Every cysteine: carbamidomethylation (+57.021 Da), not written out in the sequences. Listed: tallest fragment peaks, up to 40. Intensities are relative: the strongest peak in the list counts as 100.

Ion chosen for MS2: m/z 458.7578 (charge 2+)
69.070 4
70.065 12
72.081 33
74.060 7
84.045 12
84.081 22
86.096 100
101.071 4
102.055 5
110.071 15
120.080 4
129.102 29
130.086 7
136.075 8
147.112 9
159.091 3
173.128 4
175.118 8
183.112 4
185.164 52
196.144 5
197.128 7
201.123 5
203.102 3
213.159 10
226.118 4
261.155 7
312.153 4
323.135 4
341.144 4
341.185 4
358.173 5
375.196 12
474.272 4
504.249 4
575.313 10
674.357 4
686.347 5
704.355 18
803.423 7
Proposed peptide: IVETVNNK, probability 0.99
Mods: none | Mass error: -1.6 ppm | Intensity explained: 78% | Bond coverage: 6 of 7 | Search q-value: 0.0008 | Protein: Protein 4.1 homolog,Cytoskeletal protein 4.1,Band 4.1-like protein 1,Band 4.1-like protein 2,Protein 4.1,Band 4.1-like protein 3 (MEDL_32026, A0A8S3SC82) | Neutral mass: 915.501 Da
Assigned peaks:
imm. L/I 86.096
a2 185.164
imm. V 72.081
y1-H2O 129.102
imm. K-NH3 84.081
y6 704.355
y3 375.196
imm. E-H2O 84.045
b2 213.159
y5 575.313
y1 147.112
y1-NH3 130.086
imm. T 74.060
y2 261.155
y7 803.423
y6-H2O 686.347
internal-TV 201.123
imm. E 102.055
y3-NH3 358.173
internal-TV-CO 173.128
internal-TV-H2O 183.112

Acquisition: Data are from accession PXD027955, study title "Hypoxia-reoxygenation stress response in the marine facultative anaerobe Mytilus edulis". Organism: Mytilus edulis. Conditions of this sample: material: digestive gland mitochondria; extract: phosphoprotein enrichment; treatment: normoxic control. The sample was digested using trypsin. Note that the instrument was Q Exactive.